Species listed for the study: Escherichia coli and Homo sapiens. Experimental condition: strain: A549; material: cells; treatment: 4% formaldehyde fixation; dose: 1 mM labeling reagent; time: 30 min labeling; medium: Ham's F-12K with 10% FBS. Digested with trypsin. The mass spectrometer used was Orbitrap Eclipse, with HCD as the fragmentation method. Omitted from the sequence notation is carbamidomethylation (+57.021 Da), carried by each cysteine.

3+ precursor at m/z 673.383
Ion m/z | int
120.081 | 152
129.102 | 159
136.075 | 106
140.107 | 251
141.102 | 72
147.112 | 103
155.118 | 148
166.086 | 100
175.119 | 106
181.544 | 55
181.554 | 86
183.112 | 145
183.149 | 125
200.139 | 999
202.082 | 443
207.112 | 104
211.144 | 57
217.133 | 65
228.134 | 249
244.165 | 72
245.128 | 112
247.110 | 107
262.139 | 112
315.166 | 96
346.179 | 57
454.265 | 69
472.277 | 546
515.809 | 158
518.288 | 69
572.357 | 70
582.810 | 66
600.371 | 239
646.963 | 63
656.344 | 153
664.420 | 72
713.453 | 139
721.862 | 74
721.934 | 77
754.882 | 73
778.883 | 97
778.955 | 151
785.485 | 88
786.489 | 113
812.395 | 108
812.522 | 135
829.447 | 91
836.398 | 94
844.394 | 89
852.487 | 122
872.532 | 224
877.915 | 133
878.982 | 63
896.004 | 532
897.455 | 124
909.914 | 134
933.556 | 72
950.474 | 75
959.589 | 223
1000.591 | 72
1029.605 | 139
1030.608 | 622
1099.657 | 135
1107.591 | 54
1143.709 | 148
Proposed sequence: NISFNDK[Propionyl]K[Propionyl]FVIKPIDK, 90%
Modified residues: propionylation on K7 and propionylation on K8 | Molecular formula: C95H152N22O26 | Theoretical neutral mass: 2017.1248 Da | Backbone bonds with an ion: 13 of 15 | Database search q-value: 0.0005
Ions assigned:
147.112: y1
262.139: y2
472.277: y4
600.371: y5
713.453: y6
812.522: y7
959.589: y8
1143.709: y9
572.357: y9++
664.420: y10++
721.934: y11++
778.955: y12++
852.487: y13++
896.004: y14++
228.134: b2
315.166: b3
129.102: y1-H2O
454.265: y4-H2O
200.139: a2
183.149: internal PI-CO
211.144: internal PI
120.081: imm(F)